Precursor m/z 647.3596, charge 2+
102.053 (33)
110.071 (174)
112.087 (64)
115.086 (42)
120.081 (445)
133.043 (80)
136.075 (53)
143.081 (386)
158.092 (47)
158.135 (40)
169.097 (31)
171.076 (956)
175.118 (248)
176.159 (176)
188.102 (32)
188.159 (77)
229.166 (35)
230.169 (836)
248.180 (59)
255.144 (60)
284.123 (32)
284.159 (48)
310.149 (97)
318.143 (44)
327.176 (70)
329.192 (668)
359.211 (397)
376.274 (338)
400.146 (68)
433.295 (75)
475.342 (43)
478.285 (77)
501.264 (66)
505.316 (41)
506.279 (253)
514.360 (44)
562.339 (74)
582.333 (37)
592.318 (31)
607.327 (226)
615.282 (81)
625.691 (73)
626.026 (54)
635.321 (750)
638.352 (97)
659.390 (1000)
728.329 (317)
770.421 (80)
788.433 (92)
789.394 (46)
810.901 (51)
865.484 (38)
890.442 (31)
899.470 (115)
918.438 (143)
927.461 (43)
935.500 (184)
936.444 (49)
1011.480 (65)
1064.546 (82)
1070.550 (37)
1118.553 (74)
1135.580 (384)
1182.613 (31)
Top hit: [+229.1629]-EFEPGEK[+229.1629]
Confidence: 0.99
Competing matches: -
Modified residues: a TMT 6/10/11-plex tag on the N-terminus and a TMT 6/10/11-plex tag on K7
Elemental formula: C53[13C]8H94N10[15N]2O18
Monoisotopic mass: 1292.7018 Da
Share of listed intensity explained: 49%
Species: Nematostella vectensis
Precursor neutral mass: 1292.705 Da
Residues the ladder does not order: none
Identified fragments: 659.390 y4 | 230.169 cleaved tag | 635.321 b3 | 120.081 immonium F | 359.211 b1 | 376.274 y1 | 506.279 b2 | 607.327 a3 | 935.500 y6 | 918.438 b6 | 638.352 p-H2O²⁺ | 788.433 y5 | 770.421 y5-H2O | 478.285 a2 | 562.339 y3 | 789.394 b5 | 505.316 y2 | 284.123 internal EPG | 890.442 a6

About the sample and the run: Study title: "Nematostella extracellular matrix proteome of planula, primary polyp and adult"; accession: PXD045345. Sample origin: Nematostella vectensis. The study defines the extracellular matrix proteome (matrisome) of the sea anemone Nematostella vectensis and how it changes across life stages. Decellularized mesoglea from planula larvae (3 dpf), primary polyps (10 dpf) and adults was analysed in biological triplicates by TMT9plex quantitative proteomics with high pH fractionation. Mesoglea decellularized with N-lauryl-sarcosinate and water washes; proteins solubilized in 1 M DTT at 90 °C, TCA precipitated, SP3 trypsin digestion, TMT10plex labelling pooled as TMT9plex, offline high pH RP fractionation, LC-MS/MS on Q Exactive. Experimental condition: material: decellularized mesoglea (extracellular matrix). Digestion of the proteins employed trypsin. Analysis was carried out on Q Exactive.